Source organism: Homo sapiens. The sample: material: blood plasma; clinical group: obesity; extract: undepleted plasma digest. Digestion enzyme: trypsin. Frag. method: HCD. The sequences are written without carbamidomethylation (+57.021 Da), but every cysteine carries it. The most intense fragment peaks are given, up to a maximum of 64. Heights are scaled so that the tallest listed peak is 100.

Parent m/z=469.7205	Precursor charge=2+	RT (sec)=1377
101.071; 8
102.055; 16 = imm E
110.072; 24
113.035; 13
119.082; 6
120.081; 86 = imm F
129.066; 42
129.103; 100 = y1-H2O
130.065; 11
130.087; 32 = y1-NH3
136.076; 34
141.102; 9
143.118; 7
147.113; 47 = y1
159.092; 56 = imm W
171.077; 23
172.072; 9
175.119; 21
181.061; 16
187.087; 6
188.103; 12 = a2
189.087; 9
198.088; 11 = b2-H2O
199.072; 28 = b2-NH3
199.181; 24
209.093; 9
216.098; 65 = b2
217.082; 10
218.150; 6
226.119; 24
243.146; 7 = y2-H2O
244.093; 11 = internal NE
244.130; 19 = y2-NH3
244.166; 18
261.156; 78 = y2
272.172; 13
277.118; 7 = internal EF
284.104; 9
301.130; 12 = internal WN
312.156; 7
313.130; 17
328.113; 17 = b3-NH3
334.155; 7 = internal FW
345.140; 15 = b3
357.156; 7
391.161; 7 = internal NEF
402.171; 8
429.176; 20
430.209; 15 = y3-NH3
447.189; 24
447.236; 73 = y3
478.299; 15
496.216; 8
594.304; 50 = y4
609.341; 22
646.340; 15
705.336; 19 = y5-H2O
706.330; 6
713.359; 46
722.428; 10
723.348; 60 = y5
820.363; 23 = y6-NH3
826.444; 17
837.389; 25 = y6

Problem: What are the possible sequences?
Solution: TNEFWNK
Assignment confidence: near certain, 99%
Next best: nothing close

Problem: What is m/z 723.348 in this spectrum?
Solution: What appears at m/z 723.348 is y5, namely the last 5 residues (EFWNK), charge 1+.

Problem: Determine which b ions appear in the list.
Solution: b2 and b3.